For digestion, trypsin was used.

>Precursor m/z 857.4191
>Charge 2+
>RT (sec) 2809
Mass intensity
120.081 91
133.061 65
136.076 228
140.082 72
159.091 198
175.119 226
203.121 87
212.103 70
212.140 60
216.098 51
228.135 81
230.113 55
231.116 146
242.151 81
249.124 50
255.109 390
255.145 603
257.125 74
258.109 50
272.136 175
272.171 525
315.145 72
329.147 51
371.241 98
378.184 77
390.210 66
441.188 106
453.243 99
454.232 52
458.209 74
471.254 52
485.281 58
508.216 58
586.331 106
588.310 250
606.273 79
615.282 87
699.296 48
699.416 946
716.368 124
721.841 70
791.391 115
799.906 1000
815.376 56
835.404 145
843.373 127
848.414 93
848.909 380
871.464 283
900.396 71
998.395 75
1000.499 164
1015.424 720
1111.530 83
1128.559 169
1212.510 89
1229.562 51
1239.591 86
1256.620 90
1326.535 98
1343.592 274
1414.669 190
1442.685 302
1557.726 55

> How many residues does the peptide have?
Number of residues: 14.

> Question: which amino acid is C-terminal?
Arginine (R).

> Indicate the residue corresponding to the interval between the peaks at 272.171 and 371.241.
The separation is 99.070, consistent with valine (V) at residue mass 99.068.

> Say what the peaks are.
{"immonium W": 159.091, "y1": 175.119, "internal-TN": 216.098, "internal-QE-CO": 230.113, "b2-NH3": 255.109, "y2-NH3": 255.145, "internal-QQ": 257.125, "internal-QE": 258.109, "b2": 272.136, "y2": 272.171, "internal-WQ": 315.145, "y3": 371.241, "b3-NH3": 441.188, "b3": 458.209, "y4": 485.281, "b8 2+": 508.216, "y5": 586.331, "b10-H2O 2+": 606.273, "b10 2+": 615.282, "y6": 699.416, "b12 2+": 721.841, "y13-NH3 2+": 791.391, "y13 2+": 799.906, "a6": 815.376, "b6": 843.373, "precursor-H2O 2+": 848.414, "precursor-NH3 2+": 848.909, "y8": 871.464, "b7": 900.396, "b8-NH3": 998.395, "y9": 1000.499, "b8": 1015.424, "y10-NH3": 1111.530, "y10": 1128.559, "b10": 1229.562, "y11-NH3": 1239.591, "y11": 1256.620, "b11": 1343.592}

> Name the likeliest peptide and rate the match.
DRWQQEGDITNVPR - 99%

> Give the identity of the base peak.
m/z 799.906 is y13 2+: the last 13 residues (RWQQEGDITNVPR), charge 2+.

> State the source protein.
SusC/RagA family TonB-linked outer membrane protein (GCM10007049_36030, A0A918QAR9, Echinicola pacifica), residues 958 to 971.